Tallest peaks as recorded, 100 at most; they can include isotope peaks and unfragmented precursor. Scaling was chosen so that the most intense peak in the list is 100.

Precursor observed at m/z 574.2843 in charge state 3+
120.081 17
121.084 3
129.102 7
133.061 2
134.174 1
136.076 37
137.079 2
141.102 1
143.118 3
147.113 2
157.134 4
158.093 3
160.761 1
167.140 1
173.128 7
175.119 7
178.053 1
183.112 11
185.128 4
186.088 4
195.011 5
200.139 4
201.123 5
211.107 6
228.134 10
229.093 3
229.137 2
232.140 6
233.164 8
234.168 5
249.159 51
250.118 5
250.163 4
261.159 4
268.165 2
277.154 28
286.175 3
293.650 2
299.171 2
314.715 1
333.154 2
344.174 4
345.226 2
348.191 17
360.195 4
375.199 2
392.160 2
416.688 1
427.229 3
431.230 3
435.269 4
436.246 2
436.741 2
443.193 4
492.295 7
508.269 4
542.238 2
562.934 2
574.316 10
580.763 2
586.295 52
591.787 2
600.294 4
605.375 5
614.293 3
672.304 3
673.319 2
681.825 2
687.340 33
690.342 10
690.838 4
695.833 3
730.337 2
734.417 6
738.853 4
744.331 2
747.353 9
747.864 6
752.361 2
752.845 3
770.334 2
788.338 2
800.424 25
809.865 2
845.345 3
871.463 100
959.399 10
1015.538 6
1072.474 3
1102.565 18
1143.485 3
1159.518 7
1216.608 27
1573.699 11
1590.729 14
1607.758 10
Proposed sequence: no confident match
Observed mass: 1719.831 Da

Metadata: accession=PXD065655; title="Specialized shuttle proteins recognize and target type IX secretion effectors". This sample is of Flavobacterium johnsoniae origin. Recorded for this sample: strain: CJ1827 (streptomycin-resistant derivative of ATCC 17061); material: cell lysate; medium: Casitone Yeast Extract (CYE); extract: anti-GFP co-immunoprecipitation after DSSO cross-linking. Proteins were cut into peptides with trypsin. Which instrument? Q Exactive Plus. Fragments with a clear isotope pattern were recalculated as singly charged ions.